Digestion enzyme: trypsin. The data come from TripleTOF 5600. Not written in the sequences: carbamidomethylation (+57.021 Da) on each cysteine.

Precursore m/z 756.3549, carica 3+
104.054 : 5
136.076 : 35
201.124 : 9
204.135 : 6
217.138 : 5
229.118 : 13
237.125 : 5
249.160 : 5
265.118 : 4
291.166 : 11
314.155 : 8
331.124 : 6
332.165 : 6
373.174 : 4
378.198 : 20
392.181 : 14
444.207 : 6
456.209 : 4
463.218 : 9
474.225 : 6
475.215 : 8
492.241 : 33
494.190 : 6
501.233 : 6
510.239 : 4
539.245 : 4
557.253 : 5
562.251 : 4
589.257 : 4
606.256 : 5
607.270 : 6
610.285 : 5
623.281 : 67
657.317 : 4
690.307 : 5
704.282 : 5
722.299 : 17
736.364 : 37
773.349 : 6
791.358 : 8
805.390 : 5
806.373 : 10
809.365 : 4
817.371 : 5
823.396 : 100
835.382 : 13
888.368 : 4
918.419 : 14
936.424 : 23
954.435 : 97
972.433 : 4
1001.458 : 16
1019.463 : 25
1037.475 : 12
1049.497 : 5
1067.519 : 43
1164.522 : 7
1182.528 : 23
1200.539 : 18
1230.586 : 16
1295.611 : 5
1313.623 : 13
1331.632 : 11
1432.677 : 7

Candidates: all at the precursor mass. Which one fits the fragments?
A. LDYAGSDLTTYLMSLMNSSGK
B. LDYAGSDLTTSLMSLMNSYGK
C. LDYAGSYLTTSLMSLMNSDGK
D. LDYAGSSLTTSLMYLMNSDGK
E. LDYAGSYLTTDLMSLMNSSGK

A.

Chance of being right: 99%
Peak labels: {"imm(M)": 104.054, "imm(Y)": 136.076, "a2": 201.124, "y2": 204.135, "b2": 229.118, "int TY-CO": 237.125, "int TY": 265.118, "y3": 291.166, "int LMS-H2O": 314.155, "int AGSD": 331.124, "int LMS": 332.165, "int GSDL": 373.174, "y4": 378.198, "b3": 392.181, "b4": 463.218, "y5-H2O": 474.225, "y5-NH3": 475.215, "y5": 492.241, "b6-H2O": 589.257, "y6-NH3": 606.256, "b6": 607.270, "y6": 623.281, "y12-H2O++": 657.317, "b7-H2O": 704.282, "b7": 722.299, "y7": 736.364, "y8-H2O": 805.390, "y8-NH3": 806.373, "b8-H2O": 817.371, "y8": 823.396, "b8": 835.382, "b9-H2O": 918.419, "b9": 936.424, "y9": 954.435, "b10-H2O": 1019.463, "b10": 1037.475, "y10": 1067.519, "b11-H2O": 1182.528, "b11": 1200.539, "y11": 1230.586, "b12-H2O": 1295.611, "b12": 1313.623, "y12": 1331.632, "y13": 1432.677}